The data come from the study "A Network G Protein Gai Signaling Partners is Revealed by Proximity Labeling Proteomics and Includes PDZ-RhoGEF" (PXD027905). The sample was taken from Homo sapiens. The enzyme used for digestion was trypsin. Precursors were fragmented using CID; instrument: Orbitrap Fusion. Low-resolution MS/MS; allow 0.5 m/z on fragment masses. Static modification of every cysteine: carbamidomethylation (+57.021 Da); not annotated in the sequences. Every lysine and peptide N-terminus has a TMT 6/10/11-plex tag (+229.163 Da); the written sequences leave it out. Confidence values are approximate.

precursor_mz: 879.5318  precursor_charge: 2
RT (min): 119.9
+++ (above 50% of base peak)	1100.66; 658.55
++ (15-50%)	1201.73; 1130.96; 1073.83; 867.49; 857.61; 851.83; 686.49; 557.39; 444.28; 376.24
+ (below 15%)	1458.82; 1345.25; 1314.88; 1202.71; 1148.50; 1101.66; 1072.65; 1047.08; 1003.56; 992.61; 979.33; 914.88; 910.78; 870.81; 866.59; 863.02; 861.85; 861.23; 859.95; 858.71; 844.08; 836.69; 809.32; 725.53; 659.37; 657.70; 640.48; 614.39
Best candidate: TLITPPGYPNVK (99%)
Modified residues: only the fixed ones
Calculated mass: 1757.0493 Da
Precursor mass error: -0.1 ppm
Explained intensity: 55%
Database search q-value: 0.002
Protein match: Lethal(3)malignant brain tumor-like protein 3 (L3MBTL3, Q96JM7)
Residues: 435-446
Species: Homo sapiens
Explained peaks:
m/z 1100.66: y8+
m/z 658.55: b4+
m/z 1201.73: y9+
m/z 557.39: b3+
m/z 686.49: y4+
m/z 444.28: b2+
m/z 376.24: y1+
m/z 870.81: parent-H2O++
m/z 1101.66: y8+ 13C
m/z 1202.71: y9+ 13C
m/z 1003.56: y7+
m/z 640.48: b4-H2O+
m/z 1314.88: y10+
m/z 1072.65: b8+
m/z 659.37: b4+ 13C